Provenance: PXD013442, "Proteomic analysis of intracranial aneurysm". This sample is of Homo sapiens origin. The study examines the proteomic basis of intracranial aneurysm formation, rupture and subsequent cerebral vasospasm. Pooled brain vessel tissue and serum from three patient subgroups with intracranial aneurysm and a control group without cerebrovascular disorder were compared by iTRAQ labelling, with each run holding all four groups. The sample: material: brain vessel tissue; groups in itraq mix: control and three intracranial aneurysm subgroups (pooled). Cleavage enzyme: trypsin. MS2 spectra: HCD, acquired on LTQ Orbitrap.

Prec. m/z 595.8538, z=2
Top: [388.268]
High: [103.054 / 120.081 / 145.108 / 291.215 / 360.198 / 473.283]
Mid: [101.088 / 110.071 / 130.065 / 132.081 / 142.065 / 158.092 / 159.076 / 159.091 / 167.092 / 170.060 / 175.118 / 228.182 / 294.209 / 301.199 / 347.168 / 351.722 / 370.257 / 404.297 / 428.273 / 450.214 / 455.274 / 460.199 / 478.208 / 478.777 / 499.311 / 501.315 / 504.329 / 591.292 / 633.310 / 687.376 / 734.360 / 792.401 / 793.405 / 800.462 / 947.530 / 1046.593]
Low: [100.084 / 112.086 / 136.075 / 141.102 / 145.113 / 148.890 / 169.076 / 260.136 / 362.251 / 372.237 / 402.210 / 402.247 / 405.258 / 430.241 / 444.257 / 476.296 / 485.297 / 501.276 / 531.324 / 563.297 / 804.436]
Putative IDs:
1. (itraq4)-VFLE(cam)NVIR: 40%
Precursor neutral mass: 1189.693 Da
Peak identities: 112.086 (R-NH3 immonium), 120.081 (F immonium), 145.108 (tag ion), 158.092 (y1-NH3), 175.118 (y1), 501.315 (y4), 504.329 (b3), 687.376 (y5), 800.462 (y6), 804.436 (b5), 947.530 (y7)